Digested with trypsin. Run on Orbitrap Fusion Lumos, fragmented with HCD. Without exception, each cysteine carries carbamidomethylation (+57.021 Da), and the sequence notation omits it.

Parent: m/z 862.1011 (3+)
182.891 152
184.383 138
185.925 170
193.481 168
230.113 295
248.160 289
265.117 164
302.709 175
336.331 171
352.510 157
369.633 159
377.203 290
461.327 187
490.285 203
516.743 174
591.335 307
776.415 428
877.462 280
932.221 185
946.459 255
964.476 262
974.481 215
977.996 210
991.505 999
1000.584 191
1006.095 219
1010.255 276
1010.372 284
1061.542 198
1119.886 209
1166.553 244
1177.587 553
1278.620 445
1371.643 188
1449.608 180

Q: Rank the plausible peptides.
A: YTDKANGLTLTQTWNTANTLETK
Confidence in the match: firm

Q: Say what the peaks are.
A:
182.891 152 none
184.383 138 none
185.925 170 none
193.481 168 none
230.113 295 internal TQ
248.160 289 y2+
265.117 164 b2+
302.709 175 none
336.331 171 none
352.510 157 none
369.633 159 none
377.203 290 y3+
461.327 187 none
490.285 203 y4+
516.743 174 none
591.335 307 y5+
776.415 428 y7+
877.462 280 y8+
932.221 185 none
946.459 255 b9-H2O+
964.476 262 b9+
974.481 215 y9-NH3+
977.996 210 none
991.505 999 y9+
1000.584 191 none
1006.095 219 none
1010.255 276 none
1010.372 284 none
1061.542 198 none
1119.886 209 none
1166.553 244 none
1177.587 553 y10+
1278.620 445 y11+
1371.643 188 none
1449.608 180 none

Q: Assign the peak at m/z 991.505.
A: The peak at m/z 991.505 is assigned to y9+, which represents the last 9 residues (NTANTLETK), charge 1+.